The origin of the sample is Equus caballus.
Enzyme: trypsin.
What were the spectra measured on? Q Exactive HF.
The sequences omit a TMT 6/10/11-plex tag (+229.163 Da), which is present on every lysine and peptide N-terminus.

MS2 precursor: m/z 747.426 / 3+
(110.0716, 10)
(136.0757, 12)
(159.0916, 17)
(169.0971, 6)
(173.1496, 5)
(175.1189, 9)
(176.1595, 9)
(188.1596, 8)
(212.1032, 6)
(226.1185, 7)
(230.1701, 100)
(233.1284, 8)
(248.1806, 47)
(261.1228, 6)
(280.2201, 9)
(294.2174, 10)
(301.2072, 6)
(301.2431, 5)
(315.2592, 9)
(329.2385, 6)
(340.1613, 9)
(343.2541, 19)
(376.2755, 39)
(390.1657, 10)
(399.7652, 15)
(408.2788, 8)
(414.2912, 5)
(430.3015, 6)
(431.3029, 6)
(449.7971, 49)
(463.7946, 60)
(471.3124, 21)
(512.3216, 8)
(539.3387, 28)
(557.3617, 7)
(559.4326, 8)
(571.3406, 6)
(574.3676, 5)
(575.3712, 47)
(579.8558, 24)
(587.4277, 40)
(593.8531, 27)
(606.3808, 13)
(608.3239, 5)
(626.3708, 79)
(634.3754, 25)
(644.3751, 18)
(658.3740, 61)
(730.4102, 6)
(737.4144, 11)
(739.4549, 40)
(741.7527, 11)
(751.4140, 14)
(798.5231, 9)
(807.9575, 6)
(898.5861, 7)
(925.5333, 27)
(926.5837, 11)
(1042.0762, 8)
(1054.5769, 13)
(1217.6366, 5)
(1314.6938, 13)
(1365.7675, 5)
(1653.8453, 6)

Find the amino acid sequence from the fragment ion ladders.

The 3+ precursor at m/z 747.426 corresponds to a neutral mass of 2239.256 Da.

Series: y; read from: C-terminus; start: water plus a proton (19.018):
y1 376.2755: +357.2577 = K(+229.16)
y2 539.3387: +163.0632 = Y
y3 626.3708: +87.0321 = S
y4 739.4549: +113.0841 = L/I
y5 925.5333: +186.0784 = W
y6 1054.5769: +129.0436 = E
y7 1217.6366: +163.0597 = Y
y8 1314.6938: +97.0572 = P
y? 1653.8453: +339.1515 = residues left unassigned
Last y -> MH+ (whole peptide): 586.42 = K(+229.16) with the terminal +229.16

b series, read from the N-terminus, starting from a proton (1.007):
b1 587.4277: +586.4204 = K(+229.16) with the terminal +229.16
b3 798.5231: +211.0954 = a gap that may be N + P (this step gives no order)
b4 926.5837: +128.0606 = Q

Partial sequence: K[211.0954]QPYEWLSYK. Leu and Ile weigh the same, so both are written L.

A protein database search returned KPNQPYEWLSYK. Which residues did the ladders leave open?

211.0954: PN, 211.096 by calculation
Peptide mass: 2239.261 Da (calculated).

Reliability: 99%
Peaks accounted for:
- y1, 376.2755
- y2, 539.3387
- y3, 626.3708
- y4, 739.4549
- y5, 925.5333
- y6, 1054.5769
- y7, 1217.6366
- y8, 1314.6938
- y11, 1653.8453
- b1, 587.4277
- b1^2, 294.2174
- b3, 798.5231
- b3^2, 399.7652
- b4, 926.5837
- b4^2, 463.7946
- b5^2, 512.3216
- b6^2, 593.8531
- b7^2, 658.3740
- b8^2, 751.4140
- b9^2, 807.9575
- a1, 559.4326
- a4, 898.5861
- p-NH3^3, 741.7527
- int(PN), 212.1032
- int(QP), 226.1185
- int(PY-CO), 233.1284
- int(PY), 261.1228
- int(PNQ), 340.1613
- int(PYE), 390.1657
- Y immonium, 136.0757
- W immonium, 159.0916
- whole tag, 230.1701